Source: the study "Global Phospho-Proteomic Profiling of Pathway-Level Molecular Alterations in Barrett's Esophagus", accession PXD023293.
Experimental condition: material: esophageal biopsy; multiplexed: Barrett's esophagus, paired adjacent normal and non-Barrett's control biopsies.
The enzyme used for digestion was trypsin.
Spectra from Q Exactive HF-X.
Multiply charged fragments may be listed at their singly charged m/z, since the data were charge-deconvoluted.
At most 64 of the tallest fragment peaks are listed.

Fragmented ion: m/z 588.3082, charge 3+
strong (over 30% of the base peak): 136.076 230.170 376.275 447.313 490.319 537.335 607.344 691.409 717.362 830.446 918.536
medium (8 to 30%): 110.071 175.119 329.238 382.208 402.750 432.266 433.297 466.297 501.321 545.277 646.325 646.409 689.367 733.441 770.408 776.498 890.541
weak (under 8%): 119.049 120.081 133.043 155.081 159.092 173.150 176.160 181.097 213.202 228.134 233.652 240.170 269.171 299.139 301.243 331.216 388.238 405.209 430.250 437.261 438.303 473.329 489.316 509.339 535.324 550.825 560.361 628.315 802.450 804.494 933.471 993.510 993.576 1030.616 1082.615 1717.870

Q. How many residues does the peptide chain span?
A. 11 residues long.

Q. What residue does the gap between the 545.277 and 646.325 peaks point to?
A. The gap is 101.048, which matches threonine (T), residue mass 101.048.

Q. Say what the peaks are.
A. 133.04: immonium C(cam); 136.08: immonium Y; 230.17: tag ion; 376.28: y1; 430.25: b2; 447.31: y2; 545.28: b3; 607.34: y3; 628.32: b4-H2O; 646.33: b4; 689.37: a5; 717.36: b5; 770.41: y4; 802.45: a6; 830.45: b6; 933.47: y5; 993.51: b7

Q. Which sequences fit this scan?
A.
* (+229.16)-AEDTALYYC(+57.02)AK(+229.16): 99%

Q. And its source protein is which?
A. Immunoglobulin heavy variable 3-43D (IGHV3-43D, P0DP04), residues 107 to 117; the same sequence is also encoded elsewhere (other genes: 1).

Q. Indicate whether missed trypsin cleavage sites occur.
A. No, none.